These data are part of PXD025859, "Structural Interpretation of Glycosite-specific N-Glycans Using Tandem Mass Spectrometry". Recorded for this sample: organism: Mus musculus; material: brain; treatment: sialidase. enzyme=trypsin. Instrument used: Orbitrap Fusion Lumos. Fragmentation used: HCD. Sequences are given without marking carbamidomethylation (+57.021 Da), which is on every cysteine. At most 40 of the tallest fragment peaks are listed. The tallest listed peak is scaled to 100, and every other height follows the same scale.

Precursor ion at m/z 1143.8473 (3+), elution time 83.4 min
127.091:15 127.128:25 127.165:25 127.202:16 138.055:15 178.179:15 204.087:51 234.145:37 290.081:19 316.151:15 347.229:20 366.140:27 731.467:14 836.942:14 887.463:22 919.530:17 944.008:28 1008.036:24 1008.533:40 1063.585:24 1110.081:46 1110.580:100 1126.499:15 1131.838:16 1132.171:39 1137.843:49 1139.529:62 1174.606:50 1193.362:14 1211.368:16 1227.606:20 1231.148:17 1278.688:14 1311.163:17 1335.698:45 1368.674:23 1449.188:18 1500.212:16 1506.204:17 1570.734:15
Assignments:
ion	m/z
y2 +SK	234.15
y3 +I	347.23
y7	731.47
y9 +GM	919.53
y11 +GS	1063.59
y14 +GGT	1278.69
y15 +G	1335.70
y18 2+ +HSL	836.94
y19 2+ +T	887.46
y20 2+ +L	944.01
y21 2+ +Q	1008.04
y23 2+ +GF	1110.08
y24 2+ +Q(deam)	1174.61
y25 2+ +L	1231.15
y26 2+ +C	1311.16
y27 2+ +D	1368.67
y29 2+ +N(deam)C	1506.20
y30 2+ +E	1570.73
b2 +EC	290.08
b9	1211.37
b9-H2O	1193.36
precursor-H2O 3+	1137.84
y21 2+ M+1	1008.53
y23 2+ M+1	1110.58
Proposed sequence: ECEN(deam)CDCLQ(deam)GFQLTHSLGGGTGSGMGTLLISK
Match confidence: 0.95
Runners-up: none
Modified residues: deamidation on N4 and deamidation on Q9
Theoretical neutral mass: 3428.4993 Da
Measured neutral mass: 3428.520 Da